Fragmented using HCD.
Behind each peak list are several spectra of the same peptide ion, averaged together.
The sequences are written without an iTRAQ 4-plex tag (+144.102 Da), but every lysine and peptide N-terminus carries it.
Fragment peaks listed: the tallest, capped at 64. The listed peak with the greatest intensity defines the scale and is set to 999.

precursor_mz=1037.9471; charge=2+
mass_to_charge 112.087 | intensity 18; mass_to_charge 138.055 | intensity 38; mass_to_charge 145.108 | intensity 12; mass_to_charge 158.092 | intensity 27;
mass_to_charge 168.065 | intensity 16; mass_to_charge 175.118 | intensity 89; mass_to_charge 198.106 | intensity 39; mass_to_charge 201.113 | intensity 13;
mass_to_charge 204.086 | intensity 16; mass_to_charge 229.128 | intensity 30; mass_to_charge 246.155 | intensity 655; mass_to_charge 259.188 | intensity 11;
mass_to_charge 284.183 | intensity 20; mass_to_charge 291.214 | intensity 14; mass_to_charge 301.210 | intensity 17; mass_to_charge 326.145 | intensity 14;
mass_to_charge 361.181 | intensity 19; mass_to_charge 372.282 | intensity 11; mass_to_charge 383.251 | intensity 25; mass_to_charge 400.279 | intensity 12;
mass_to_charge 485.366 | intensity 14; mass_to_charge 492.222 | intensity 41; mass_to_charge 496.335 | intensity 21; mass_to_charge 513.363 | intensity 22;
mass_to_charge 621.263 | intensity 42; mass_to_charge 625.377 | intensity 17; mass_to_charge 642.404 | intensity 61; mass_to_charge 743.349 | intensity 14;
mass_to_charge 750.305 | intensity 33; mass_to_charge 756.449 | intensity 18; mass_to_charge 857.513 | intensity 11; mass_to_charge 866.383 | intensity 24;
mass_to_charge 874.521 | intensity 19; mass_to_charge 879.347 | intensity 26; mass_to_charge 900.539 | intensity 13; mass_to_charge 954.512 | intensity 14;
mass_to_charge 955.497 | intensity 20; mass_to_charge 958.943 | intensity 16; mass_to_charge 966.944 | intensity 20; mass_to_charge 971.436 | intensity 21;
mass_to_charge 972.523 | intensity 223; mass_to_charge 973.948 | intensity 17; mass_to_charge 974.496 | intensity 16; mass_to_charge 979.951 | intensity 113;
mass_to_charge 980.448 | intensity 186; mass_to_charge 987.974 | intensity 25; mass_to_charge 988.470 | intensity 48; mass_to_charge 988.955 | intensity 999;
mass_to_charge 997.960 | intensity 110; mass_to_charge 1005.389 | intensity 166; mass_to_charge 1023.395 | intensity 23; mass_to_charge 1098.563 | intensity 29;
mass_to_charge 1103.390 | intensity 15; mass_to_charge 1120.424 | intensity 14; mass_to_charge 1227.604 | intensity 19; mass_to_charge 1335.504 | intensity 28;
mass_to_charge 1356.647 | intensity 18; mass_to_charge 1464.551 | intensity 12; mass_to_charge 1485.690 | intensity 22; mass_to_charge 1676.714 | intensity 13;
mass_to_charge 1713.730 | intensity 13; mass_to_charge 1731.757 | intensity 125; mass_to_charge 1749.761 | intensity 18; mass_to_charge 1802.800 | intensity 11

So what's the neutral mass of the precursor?
It comes to 2073.880 Da, via (m/z − 1.00728) × 2.

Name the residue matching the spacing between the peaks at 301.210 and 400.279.
Taking the difference yields 99.069, in agreement with valine (V), residue mass 99.068.

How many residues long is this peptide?
Residues: 16.

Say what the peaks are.
175.118 → y1 +R
246.155 → y2 +A
361.181 → y3 +D
492.222 → y4 +M
621.263 → y5 +E
750.305 → y6 +E
879.347 → y7 +E
301.210 → b1 +R
400.279 → b2 +V
513.363 → b3 +I
642.404 → b4 +E
756.449 → b5 +N
972.523 → b7 +TD
158.092 → y1-17
229.128 → y2-17
1005.389 → y9-98
1120.424 → y10-98
1335.504 → y12-98
1464.551 → y13-98
1676.714 → y15-98
383.251 → b2-17
496.335 → b3-17
625.377 → b4-17
954.512 → b7-18
955.497 → b7-17
1098.563 → b9-98
1227.604 → b10-98
1356.647 → b11-98
1485.690 → b12-98
743.349 → b12-98^2
1731.757 → b14-98
866.383 → b14-98^2
1802.800 → b15-98
372.282 → a2
485.366 → a3
988.955 → parent-98^2
112.087 → Imm-R-17
145.108 → intact tag

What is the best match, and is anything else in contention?
RVIENTDGS(ph)EEEMDAR
Reliability: 99%

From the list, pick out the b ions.
b1, b2, b3, b4, b5 and b7.

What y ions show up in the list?
y1, y2, y3, y4, y5, y6 and y7.

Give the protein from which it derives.
Myosin-11 (Myh11, O08638), residues 1946 to 1961.